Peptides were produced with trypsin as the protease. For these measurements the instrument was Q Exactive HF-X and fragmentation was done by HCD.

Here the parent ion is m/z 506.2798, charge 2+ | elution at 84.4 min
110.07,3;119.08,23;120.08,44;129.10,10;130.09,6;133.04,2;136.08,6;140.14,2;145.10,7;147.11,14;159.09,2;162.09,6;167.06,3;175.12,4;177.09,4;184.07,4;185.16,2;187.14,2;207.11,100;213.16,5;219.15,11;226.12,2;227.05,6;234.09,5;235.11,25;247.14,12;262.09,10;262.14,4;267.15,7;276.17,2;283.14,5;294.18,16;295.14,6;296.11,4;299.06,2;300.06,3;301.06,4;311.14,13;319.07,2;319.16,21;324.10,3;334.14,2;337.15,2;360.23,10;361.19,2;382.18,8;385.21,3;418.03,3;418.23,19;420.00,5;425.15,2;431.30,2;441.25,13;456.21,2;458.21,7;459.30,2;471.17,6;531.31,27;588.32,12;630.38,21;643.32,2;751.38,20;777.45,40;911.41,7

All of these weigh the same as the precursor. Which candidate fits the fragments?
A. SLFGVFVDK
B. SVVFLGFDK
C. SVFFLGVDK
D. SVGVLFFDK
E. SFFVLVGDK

The answer is E, SFFVLVGDK. b and y ions matched: 2 for A, 2 for B, 4 for C, 2 for D and 9 for E.

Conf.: almost certain, 99%
What each peak is: 120.08 = immonium F | 129.10 = y(1)-H2O | 130.09 = y(1)-NH3 | 147.11 = y(1) | 185.16 = int(VL-CO) | 207.11 = a(2) | 213.16 = int(VL) | 219.15 = int(FV-CO) | 235.11 = b(2) | 247.14 = int(FV) | 262.14 = y(2) | 267.15 = int(FF-CO) | 295.14 = int(FF) | 319.16 = y(3) | 360.23 = int(FVL) | 382.18 = b(3) | 385.21 = int(LVGD) | 418.23 = y(4) | 459.30 = int(FVLV) | 531.31 = y(5) | 630.38 = y(6) | 777.45 = y(7)
Further peaks fit a co-eluting peptide: TC(cam)YFFFK, 2+, precursor 506.73. Ions: 262.09 = b(2) | 294.18 = y(2) | 425.15 = b(3) | 441.25 = y(3) | 588.32 = y(4) | 751.38 = y(5) | 911.41 = y(6)